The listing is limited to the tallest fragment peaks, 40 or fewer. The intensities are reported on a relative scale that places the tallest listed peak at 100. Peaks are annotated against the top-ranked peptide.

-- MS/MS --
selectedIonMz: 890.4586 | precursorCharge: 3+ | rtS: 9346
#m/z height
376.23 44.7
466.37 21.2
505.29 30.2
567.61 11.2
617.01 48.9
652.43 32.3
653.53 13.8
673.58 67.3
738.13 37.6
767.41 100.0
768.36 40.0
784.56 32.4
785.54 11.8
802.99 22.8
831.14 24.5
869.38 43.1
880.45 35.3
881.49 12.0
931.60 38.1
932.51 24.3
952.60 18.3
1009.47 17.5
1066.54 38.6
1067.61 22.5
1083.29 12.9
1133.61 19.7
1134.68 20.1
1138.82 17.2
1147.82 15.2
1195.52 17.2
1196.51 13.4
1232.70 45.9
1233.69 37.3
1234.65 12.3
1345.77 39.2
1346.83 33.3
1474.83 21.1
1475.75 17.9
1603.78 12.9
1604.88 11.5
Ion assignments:
- 376.23: y1 +K[TMT6plex]
- 505.29: y2 +E
- 652.43: y3 +M[Oxidation]
- 767.41: y4 +D
- 880.45: y5 +L
- 1066.54: y7 +GE
- 1195.52: y8 +E
- 784.56: b5
- 931.60: b6 +F
- 466.37: b6++
- 1133.61: b8 +SD
- 567.61: b8++
- 1232.70: b9 +V
- 617.01: b9++
- 1345.77: b10 +L
- 673.58: b10++
- 1474.83: b11 +E
- 738.13: b11++
- 1603.78: b12 +E
- 831.14: b13++ +G
- 1083.29: b17++
- 1147.82: b18++ +E
- 1138.82: b18-H2O++
- 1009.47: y6 or b16++
- 653.53: y3 M+1
- 768.36: y4 M+1
- 785.54: b5 M+1
- 881.49: y5 M+1
- 932.51: b6 M+1
- 1067.61: y7 M+1
- 1196.51: y8 M+1
- 1233.69: b9 M+1
- 1346.83: b10 M+1
- 1475.75: b11 M+1
- 1604.88: b12 M+1
Match: [TMT6plex]-VINDLFSDVLEEGELDM[Oxidation]EK[TMT6plex]
Match confidence: firm
PTMs: a TMT 6/10/11-plex tag on the N-terminus, oxidation on M17 and a TMT 6/10/11-plex tag on K19
Elemental formula: C111[13C]8H191N23[15N]2O41S
Theoretical neutral mass: 2668.3559 Da
Precursor mass error: -0.7 ppm
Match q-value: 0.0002
Protein: Anillin (ANLN, Q9NQW6)
Taxon: Homo sapiens
Measured neutral mass: 2668.354 Da
Order not shown by the fragments: V1-L5, S7-D8

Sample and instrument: The sample originates from Homo sapiens. Recorded for this sample: fraction: 2. Enzyme: trypsin. Spectra from Orbitrap Fusion Lumos, fragmentation method CID. The fragment scans are low resolution (about ±0.5 m/z).